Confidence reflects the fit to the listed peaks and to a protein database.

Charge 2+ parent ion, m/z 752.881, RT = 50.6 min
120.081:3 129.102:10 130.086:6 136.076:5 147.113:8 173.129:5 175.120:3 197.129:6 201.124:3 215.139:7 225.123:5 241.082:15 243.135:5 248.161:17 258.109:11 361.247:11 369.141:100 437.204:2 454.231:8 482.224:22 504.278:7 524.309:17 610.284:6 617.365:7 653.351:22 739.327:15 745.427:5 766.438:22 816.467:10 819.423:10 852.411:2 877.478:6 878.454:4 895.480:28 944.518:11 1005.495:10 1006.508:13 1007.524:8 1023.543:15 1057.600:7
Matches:
#1 [Gln->pyro-Glu]-QEQLQEIEYLTK (99%)
Mods: cyclisation to pyroglutamate on the N-terminus
Molecular formula: C67H105N15O24
Calculated mass: 1503.7457 Da
Matched intensity: 80%
Backbone bonds with an ion: 10 of 11
Measured neutral mass: 1503.747 Da
Fragment assignments: 129.102 [y1-H2O], 130.086 [y1-NH3], 136.076 [imm. Y], 147.113 [y1], 197.129 [int(LT-H2O)], 215.139 [int(LT)], 225.123 [int(EI-H2O)], 241.082 [b2], 243.135 [int(EI)], 248.161 [y2], 258.109 [int(EQ)], 361.247 [y3], 369.141 [b3], 454.231 [a4], 482.224 [b4], 524.309 [y4], 610.284 [b5], 653.351 [y5], 739.327 [b6], 766.438 [y6], 852.411 [b7], 878.454 [y7-NH3], 895.480 [y7], 1006.508 [y8-NH3], 1023.543 [y8]

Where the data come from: The analysed material came from Homo sapiens. Fragmentation = HCD.